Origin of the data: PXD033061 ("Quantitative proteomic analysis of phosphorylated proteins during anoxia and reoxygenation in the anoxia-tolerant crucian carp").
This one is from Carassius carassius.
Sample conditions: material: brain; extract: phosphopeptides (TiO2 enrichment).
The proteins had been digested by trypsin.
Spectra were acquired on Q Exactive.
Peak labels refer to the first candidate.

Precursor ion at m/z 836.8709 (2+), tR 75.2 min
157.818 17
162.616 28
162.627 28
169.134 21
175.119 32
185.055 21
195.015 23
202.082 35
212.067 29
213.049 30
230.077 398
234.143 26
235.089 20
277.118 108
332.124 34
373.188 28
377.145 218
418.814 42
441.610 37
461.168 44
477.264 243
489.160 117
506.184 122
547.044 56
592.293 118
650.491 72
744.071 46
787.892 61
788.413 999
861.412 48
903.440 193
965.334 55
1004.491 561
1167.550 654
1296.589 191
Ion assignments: y2 at 234.143 | y5 at 477.264 | y6 at 592.293 | y8 at 788.413 | y9 at 903.440 | y10 at 1004.491 | y11 at 1167.550 | y12 at 1296.589 | b2 at 230.077 | b3 at 377.145 | b4 at 506.184 | b2-18 at 212.067 | b2-17 at 213.049 | b4-17 at 489.160 | a2 at 202.082 | internal FE at 277.118
Rank 1: DNFEYTDPVDGSVSK (0.99)
Calculated mass: 1671.7264 Da; Precursor mass error: +0.5 ppm; Explained intensity: 85%; Bonds covered: 9 of 14; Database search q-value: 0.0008; Observed mass: 1671.727 Da; Cleavage: one end was not made by the enzyme; Order not fixed by the main ion series: D1-N2, P8-V9, G11-V13, S14-K15